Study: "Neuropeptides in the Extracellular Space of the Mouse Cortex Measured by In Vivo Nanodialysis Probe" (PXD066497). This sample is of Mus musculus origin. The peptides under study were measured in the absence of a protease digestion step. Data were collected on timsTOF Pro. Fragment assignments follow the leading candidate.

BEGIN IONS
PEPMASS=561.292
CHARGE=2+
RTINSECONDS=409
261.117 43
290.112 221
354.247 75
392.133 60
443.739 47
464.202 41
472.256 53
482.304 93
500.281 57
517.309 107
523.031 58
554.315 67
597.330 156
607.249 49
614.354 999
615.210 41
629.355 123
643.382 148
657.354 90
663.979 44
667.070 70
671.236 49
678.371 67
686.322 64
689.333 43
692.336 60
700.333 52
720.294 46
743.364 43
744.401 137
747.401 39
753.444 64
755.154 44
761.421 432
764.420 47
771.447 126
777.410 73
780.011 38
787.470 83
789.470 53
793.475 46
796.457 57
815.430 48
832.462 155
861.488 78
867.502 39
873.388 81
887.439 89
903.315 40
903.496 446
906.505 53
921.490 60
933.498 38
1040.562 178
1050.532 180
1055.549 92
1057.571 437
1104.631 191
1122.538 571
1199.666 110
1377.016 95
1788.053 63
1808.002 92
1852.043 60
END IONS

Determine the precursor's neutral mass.
1120.569 Da, where the mass equals 2 times (m/z − 1.00728).

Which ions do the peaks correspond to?
y2 +QN 261.12, y4 +KK 517.31, y5 +P 614.35, y6 +F 761.42, y7 +A 832.46, y8 +A 903.50, y9 +M(ox) 1050.53, b3 +AM(ox)A 290.11, y4-NH3 500.28, y5-NH3 597.33, y6-NH3 744.40, y7-NH3 815.43, y8-NH3 2+ 443.74, internal PKK 354.25, internal PKKQ 482.30

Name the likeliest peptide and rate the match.
- AM(ox)AAFPKKQN, very high, 99%

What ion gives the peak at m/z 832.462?
That peak, m/z 832.462, is y7: the last 7 residues (AFPKKQN), charge 1+.